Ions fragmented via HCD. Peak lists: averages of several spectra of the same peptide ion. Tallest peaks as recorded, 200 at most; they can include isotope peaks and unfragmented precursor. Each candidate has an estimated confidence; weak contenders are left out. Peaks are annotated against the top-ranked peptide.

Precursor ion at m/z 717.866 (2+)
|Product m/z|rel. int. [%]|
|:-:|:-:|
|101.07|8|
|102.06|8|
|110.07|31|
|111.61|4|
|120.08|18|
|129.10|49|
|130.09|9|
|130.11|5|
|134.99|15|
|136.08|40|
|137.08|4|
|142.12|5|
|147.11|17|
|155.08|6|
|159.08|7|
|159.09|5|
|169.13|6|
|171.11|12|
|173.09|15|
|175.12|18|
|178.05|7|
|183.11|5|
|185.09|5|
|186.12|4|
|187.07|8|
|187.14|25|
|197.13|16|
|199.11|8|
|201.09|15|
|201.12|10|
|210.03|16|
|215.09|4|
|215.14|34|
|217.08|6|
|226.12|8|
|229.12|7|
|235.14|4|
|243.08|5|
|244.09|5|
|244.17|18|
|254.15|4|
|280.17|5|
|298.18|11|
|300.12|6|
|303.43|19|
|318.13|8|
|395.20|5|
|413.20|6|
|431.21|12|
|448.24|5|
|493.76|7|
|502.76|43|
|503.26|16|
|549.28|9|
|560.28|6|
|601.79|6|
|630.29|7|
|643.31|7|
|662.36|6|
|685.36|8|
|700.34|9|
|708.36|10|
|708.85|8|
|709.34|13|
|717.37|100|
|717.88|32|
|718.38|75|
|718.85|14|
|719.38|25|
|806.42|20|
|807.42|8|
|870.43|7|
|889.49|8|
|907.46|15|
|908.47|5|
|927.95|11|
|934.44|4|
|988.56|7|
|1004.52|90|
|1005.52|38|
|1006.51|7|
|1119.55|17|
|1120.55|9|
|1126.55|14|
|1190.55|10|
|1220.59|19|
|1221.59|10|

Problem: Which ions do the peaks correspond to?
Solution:
- y1 +R, 175.12
- y4 +AMA, 448.24
- y5 +T, 549.28
- y6 +L, 662.36
- y8 +SG, 806.42
- y9 +T, 907.46
- y10 +P, 1004.52
- y10^2, 502.76
- y11 +D, 1119.55
- y11^2, 560.28
- y12 +T, 1220.59
- b2 +LT, 215.14
- b4 +TD, 431.21
- y8-NH3^2, 395.20
- y10-H2O^2, 493.76
- y12-H2O^2, 601.79
- b2-H2O, 197.13
- b3-H2O, 298.18
- b4-H2O, 413.20
- a2, 187.14
- internal TA-H2O, 155.08
- internal GL, 171.11
- internal TA, 173.09
- internal PT, 199.11
- internal TD, 217.08
- internal TTD-H2O, 300.12
- internal TTD, 318.13
- y10^2 13C, 503.26
- y8 13C, 807.42
- y9 13C, 908.47
- y10 13C, 1005.52
- y10 13C2, 1006.51
- y11 13C, 1120.55
- y12 13C, 1221.59

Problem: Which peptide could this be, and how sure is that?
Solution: LTTDPTSGLTAMAR, 0.99

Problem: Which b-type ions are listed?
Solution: b2 and b4.

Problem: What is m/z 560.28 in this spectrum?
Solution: It is y11^2 at m/z 560.28: the last 11 residues (DPTSGLTAMAR), charge 2+.